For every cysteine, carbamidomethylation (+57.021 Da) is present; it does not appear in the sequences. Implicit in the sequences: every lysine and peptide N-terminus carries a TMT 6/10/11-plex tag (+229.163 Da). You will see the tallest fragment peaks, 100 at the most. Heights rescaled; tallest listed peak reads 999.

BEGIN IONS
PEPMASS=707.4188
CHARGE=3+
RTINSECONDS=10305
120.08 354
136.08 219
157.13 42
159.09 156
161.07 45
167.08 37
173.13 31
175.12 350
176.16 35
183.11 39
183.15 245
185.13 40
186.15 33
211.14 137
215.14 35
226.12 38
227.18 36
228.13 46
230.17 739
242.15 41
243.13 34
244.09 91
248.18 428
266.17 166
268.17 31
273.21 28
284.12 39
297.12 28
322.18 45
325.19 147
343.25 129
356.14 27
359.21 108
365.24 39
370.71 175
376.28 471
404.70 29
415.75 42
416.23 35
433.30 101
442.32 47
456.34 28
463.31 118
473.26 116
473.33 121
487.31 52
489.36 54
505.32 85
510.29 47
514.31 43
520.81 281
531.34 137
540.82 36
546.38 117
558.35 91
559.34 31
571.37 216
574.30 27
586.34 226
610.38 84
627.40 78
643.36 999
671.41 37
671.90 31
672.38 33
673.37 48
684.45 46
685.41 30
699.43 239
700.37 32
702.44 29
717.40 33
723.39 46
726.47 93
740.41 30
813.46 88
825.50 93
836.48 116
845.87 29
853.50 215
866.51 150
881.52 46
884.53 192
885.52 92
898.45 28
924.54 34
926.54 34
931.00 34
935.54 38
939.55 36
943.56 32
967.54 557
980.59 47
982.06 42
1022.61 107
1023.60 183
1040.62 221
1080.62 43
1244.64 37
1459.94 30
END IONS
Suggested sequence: EGGLGPLNIPLLADVTRR
Posterior probability: 99%
Modified residues: only the fixed ones | Molecular formula: C91[13C]4H163N26[15N]O27 | Intensity explained: 47% | Bonds covered: 12 of 17 | Species: Homo sapiens | Precursor neutral mass: 2119.235 Da
Explained peaks:
643.36 → b5
230.17 → tag ion
967.54 → b8
175.12 → y1
520.81 → y9 2+
586.34 → b4
1040.62 → y9
853.50 → b7
1023.60 → y9-NH3
266.17 → y4 2+
325.19 → int. PLN
531.34 → y4
473.26 → b3
359.21 → b1
1022.61 → y9-H2O
825.50 → a7
558.35 → a4
813.46 → y7-NH3
510.29 → int. PLLAD
881.52 → y17 2+
228.13 → int. GGL
514.31 → y4-NH3
1080.62 → b9
415.75 → y7 2+
939.55 → a8
926.54 → y8-NH3
717.40 → y6
700.37 → y6-NH3
268.17 → int. LGP
740.41 → b6

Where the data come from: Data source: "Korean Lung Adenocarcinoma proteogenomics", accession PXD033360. Sampled organism(s): Homo sapiens. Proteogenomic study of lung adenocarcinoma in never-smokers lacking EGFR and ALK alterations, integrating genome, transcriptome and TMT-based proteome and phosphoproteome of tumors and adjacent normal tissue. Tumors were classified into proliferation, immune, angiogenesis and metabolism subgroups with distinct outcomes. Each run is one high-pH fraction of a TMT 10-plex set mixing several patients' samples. Sample conditions: material: lung tissue; clinical group: never-smoker lung adenocarcinoma without EGFR or ALK alteration; extract: tryptic peptides, high-pH reversed-phase fraction, global proteome; fraction: 17. Digested with trypsin. Acquisition details: instrument Q Exactive, fragmentation HCD.